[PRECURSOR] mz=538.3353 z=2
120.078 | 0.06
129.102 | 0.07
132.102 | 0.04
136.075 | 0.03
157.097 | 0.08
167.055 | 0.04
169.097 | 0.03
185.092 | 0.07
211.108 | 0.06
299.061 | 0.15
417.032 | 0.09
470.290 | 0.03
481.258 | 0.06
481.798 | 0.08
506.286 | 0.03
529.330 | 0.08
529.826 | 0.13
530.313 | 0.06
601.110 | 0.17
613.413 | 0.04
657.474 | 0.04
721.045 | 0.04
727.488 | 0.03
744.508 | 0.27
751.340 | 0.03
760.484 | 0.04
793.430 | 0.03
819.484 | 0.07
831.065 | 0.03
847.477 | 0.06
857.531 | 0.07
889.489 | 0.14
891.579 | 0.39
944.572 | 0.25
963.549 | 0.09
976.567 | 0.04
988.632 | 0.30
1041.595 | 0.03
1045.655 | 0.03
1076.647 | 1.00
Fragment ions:
132.10,y1 +L
657.47,y5
744.51,y6 +S
891.58,y7 +F
988.63,y8 +P
185.09,b2 +SP
944.57,b8
727.49,y6-17
157.10,a2
529.33,p-18^2+
529.83,p-17^2+
120.08,immonium F
Proposed peptides:
1. SPFSKRIKL, 0.99
Chemical formula: C50H86N14O12; Calculated monoisotopic mass: 1074.6550 Da; Error: +1.0 ppm; Matched intensity: 40%; Bonds covered: 5 of 8; Taxon: Homo sapiens

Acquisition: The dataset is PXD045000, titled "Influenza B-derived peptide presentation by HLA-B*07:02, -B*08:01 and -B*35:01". The sample was sourced from Homo sapiens. Sample conditions: strain: C1R.B*07:02; material: B-lymphoblastoid cells; genotype: transfected with HLA-B*07:02; treatment: uninfected; extract: HLA class I peptides immunopurified with W6/32 antibody; fraction: pool 8. No protease was added before measurement. MS used: Q Exactive.